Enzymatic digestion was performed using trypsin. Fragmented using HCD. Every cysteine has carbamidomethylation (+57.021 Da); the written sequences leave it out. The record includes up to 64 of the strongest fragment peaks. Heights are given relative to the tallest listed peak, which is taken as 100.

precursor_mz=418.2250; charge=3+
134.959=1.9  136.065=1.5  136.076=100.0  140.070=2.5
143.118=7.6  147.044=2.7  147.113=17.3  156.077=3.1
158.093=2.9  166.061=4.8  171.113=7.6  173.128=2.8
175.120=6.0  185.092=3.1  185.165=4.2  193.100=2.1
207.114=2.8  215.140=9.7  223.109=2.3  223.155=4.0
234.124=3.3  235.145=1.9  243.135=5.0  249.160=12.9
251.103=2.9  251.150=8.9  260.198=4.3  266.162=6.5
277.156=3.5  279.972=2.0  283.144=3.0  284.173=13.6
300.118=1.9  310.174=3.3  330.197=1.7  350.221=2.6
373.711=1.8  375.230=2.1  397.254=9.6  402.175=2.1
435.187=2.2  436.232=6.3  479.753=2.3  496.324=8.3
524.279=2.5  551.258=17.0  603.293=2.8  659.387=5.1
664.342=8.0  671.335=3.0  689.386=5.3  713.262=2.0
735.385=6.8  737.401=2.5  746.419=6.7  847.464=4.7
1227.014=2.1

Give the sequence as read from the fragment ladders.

The precursor at m/z 418.2250 with charge 3+ has a neutral mass of 1251.653 Da.

Series: y; read from: C-terminus; start: water plus a proton (19.018):
y1 147.113: +128.095 = K
y2 284.173: +137.060 = H
y3 397.254: +113.081 = L/I
y4 496.324: +99.070 = V
y5 659.387: +163.063 = Y
y6 746.419: +87.032 = S
y7 847.464: +101.045 = T
From the end of the y ladder to the whole peptide (MH+): 405.20 = unidentified residues

Sequence with mass gaps: [gap 405.20]TSYVLHK. Read L as L or I.

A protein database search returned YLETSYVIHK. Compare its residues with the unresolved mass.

YLE accounts for the 405.20 gap (calc. 405.190).
Total: 1251.650 Da calculated, 1251.653 Da from the precursor.

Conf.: 99%
Annotation: 136.076 = immonium Y | 147.113 = y1 | 284.173 = y2 | 249.160 = a2 | 215.140 = internal LE-CO | 397.254 = y3 | 251.150 = internal IH | 496.324 = y4 | 746.419 = y6 | 266.162 = y2-H2O | 659.387 = y5 | 243.135 = internal LE | 847.464 = y7 | 223.155 = internal IH-CO | 277.156 = b2 | 251.103 = internal SY | 350.221 = internal VIH | 479.753 = y8-H2O^2+ | 223.109 = internal SY-CO | 373.711 = y6^2+ | 330.197 = y5^2+